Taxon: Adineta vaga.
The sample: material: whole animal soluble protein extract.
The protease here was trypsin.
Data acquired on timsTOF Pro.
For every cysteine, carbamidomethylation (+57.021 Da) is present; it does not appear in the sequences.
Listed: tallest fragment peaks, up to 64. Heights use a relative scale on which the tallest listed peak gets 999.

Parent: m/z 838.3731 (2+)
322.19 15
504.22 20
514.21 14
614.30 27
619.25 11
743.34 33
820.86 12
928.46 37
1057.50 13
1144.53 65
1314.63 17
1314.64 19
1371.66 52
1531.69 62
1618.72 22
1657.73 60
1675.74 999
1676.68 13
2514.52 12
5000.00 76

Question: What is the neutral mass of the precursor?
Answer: Applying (m/z − 1.00728) × 2 yields 1674.732 Da.

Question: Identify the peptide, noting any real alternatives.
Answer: GSCGGLSEGKEYEFR (0.99)

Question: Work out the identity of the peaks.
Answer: prec = 1675.74, y_9 = 1144.53, y_13 = 1531.69, y_12 = 1371.66, y_7 = 928.46, y_5 = 743.34, y_4 = 614.30, y_14 = 1618.72, y_11 = 1314.63, y_2 = 322.19, b_6-18 = 514.21, y_8 = 1057.50, b_7 = 619.25

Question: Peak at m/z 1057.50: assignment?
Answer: You are looking at y_8 at m/z 1057.50, which corresponds to the last 8 residues (EGKEYEFR), charge 1+.